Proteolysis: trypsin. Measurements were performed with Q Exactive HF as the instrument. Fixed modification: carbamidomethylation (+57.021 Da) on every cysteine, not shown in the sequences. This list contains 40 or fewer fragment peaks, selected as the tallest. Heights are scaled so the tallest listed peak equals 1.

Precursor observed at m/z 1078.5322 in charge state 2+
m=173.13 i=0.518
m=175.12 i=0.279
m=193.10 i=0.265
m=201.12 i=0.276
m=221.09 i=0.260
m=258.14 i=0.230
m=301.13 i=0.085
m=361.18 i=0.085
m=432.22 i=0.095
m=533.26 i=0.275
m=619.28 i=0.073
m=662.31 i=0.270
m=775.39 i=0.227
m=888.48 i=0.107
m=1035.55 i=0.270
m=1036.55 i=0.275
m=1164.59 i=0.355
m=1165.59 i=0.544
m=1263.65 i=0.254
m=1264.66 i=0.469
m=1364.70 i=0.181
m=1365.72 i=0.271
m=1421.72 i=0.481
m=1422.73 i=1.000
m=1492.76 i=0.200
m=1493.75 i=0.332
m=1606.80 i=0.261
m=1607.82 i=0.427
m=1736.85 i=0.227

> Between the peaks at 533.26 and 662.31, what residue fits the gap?
The observed gap, 129.05, agrees with the residue mass of glutamate (E), 129.04.

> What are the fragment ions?
173.13 -> a2; 175.12 -> y1; 193.10 -> int. GY-CO; 201.12 -> b2; 221.09 -> int. GY; 258.14 -> b3; 361.18 -> y3; 432.22 -> y4; 533.26 -> y5; 662.31 -> y6; 775.39 -> y7; 888.48 -> y8; 1035.55 -> y9; 1036.55 -> y9 isotope; 1164.59 -> y10; 1263.65 -> y11; 1364.70 -> y12; 1365.72 -> y12 isotope; 1421.72 -> y13; 1492.76 -> y14; 1493.75 -> y14 isotope; 1606.80 -> y15

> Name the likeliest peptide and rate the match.
#1 SIGYENAGTVEFLLETAGER, probability 0.99

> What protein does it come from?
Pyruvate carboxylase (MLI01_11040, A0A4Y4B617, Microbacterium maritypicum), residues 265 to 284; the same sequence is also encoded elsewhere (other genes: 3).

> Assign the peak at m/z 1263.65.
m/z: 1263.65 | Ion: y11 | Description: the last 11 residues (VEFLLETAGER), charge 1+

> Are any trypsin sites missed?
No, none.

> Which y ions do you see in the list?
y1, y3, y4, y5, y6, y7, y8, y9, y10, y11, y12, y13, y14 and y15.